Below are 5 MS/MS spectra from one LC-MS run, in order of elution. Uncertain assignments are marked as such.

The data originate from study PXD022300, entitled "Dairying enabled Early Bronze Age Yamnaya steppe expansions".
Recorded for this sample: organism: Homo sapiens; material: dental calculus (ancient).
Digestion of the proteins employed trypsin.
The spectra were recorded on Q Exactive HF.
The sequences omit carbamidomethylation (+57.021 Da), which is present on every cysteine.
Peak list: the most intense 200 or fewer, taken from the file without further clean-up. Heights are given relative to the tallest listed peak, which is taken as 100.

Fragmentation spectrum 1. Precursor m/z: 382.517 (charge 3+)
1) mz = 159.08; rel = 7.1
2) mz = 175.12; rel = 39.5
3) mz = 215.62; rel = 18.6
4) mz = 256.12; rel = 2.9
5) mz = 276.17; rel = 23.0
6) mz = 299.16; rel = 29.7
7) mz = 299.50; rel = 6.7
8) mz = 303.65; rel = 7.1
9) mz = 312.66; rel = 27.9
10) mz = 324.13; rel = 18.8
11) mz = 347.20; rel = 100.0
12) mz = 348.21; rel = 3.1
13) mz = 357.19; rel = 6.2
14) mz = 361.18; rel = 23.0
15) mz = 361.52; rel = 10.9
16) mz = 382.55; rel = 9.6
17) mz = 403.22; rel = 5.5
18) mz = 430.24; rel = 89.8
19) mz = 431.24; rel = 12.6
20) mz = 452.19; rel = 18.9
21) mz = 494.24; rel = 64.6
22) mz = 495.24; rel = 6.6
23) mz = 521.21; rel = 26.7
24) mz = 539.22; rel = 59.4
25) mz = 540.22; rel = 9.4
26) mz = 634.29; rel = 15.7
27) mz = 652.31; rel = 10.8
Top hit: DAHQSLM[Oxidation]ATR [99%]
Cleavages seen: 7 of 9
Peak identities: 347.20 y3, 430.24 y4-CH4SO, 494.24 y4, 539.22 b5, 175.12 y1, 521.21 b5-H2O, 361.18 p-CH4SO+++, 276.17 y2, 452.19 b4, 324.13 b3, 634.29 b6-H2O, 431.24 y4-CH4SO isotope, 361.52 p-CH4SO+++ isotope, 652.31 b6, 540.22 b5 isotope, 159.08 a2, 495.24 y4 isotope, 348.21 y3 isotope

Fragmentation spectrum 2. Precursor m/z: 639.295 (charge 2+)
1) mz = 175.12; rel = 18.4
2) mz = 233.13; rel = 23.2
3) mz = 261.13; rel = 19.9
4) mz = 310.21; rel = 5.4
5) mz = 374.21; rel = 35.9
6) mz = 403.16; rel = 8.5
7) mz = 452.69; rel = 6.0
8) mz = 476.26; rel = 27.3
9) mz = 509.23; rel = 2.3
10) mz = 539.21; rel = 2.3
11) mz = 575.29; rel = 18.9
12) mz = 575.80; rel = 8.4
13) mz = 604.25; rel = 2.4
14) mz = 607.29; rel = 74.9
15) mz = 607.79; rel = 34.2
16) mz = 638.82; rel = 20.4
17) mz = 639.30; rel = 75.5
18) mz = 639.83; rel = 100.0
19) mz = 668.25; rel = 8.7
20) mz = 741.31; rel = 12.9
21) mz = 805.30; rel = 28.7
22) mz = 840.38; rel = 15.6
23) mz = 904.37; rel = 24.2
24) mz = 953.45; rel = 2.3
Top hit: M[Oxidation]LIVHECM[Oxidation]GR [99%]
Cleavages seen: 6 of 9
Peak identities: 639.30 p++, 607.29 p-CH4SO++, 374.21 b3, 607.79 p-CH4SO++ isotope, 805.30 y6, 904.37 y7, 233.13 a2, 261.13 b2, 175.12 y1, 840.38 y7-CH4SO, 741.31 y6-CH4SO, 668.25 y5, 403.16 y6++, 452.69 y7++, 310.21 b3-CH4SO, 604.25 y5-CH4SO, 509.23 y8++, 539.21 y4, 953.45 y8-CH4SO

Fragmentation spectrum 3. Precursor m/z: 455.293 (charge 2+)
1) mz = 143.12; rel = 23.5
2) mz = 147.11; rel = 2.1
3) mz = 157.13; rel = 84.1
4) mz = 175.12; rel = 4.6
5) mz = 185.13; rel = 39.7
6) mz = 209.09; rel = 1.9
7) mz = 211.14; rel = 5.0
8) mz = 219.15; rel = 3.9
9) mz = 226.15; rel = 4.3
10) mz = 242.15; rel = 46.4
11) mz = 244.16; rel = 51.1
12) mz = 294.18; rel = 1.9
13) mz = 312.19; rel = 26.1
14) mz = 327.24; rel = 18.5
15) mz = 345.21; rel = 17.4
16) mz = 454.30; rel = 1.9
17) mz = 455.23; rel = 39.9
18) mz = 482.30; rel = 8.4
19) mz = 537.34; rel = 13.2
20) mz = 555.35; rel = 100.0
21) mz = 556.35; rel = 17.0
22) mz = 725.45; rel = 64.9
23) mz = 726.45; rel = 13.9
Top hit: ALGLPLTPK [50%] or ALGIPLTPK [50%]
These differ only by I and L, which have the same mass.
Peak identities for the leading candidate: 555.35 y5, 157.13 a2, 725.45 y7, 244.16 y2, 242.15 b3, 185.13 b2, 312.19 int(PLT), 345.21 y3, 556.35 y5 isotope, 726.45 y7 isotope, 537.34 y5-H2O, 211.14 int(LP), 226.15 y2-H2O, 147.11 y1, 294.18 int(PLT-H2O)

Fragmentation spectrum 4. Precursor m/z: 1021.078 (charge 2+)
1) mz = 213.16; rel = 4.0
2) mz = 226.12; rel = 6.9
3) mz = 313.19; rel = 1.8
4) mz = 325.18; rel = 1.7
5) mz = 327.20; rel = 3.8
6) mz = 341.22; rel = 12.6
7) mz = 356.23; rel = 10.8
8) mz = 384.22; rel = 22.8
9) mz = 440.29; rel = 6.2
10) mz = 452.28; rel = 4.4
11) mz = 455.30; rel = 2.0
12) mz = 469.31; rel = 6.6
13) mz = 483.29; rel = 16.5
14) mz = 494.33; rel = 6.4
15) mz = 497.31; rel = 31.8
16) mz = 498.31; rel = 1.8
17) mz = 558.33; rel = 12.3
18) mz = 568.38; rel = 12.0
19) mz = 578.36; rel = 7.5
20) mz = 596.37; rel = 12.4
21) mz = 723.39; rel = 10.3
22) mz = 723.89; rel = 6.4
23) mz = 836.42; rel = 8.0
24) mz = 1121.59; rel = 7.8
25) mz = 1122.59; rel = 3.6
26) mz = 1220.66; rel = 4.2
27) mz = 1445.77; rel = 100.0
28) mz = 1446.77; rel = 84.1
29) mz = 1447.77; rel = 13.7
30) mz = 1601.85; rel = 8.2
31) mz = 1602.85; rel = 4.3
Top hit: VIAGVGVPQVTAIYDAAAVAR [90%]
Cleavages seen: 9 of 20
Peak identities: 1445.77 y14, 1446.77 y14 isotope, 497.31 b6, 1447.77 y14 2nd isotope, 341.22 b4, 596.37 b7, 558.33 y6, 568.38 a7, 723.39 y14++, 1601.85 y16, 836.42 y8, 1121.59 y11, 578.36 b7-H2O, 226.12 int(PQ), 469.31 a6, 723.89 y14++ isotope, 440.29 b5, 1602.85 y16 isotope, 1220.66 y12, 213.16 b2, 1122.59 y11 isotope, 313.19 int(GVGV), 498.31 b6 isotope, 325.18 int(VPQ)

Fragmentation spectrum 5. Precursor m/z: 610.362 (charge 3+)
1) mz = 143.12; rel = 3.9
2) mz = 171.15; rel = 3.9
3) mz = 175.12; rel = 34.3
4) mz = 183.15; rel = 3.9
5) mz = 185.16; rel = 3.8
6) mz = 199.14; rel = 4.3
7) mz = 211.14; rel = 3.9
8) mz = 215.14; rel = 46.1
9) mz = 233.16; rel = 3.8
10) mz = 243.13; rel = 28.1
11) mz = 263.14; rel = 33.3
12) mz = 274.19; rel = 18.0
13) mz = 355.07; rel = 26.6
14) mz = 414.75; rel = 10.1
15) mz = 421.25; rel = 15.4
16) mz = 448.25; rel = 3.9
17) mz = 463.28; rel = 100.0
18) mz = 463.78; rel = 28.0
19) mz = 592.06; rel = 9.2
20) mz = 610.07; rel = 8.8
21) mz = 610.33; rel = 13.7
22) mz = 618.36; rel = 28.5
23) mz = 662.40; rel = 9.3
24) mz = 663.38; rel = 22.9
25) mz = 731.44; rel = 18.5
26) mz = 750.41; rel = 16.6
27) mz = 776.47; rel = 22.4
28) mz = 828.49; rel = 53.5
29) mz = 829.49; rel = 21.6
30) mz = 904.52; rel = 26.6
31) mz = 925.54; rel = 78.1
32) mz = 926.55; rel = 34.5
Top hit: LEIVHALQPPIGLFGPK [99%]
Cleavages seen: 8 of 16
Peak identities: 463.28 y9++, 925.54 y9, 828.49 y8, 215.14 a2, 926.55 y9 isotope, 618.36 y6, 243.13 b2, 463.78 y9++ isotope, 904.52 b8, 663.38 b6, 776.47 b7, 829.49 y8 isotope, 731.44 y7, 421.25 int(IVHA), 414.75 y8++, 183.15 int(PI-CO), 211.14 int(PI), 448.25 y4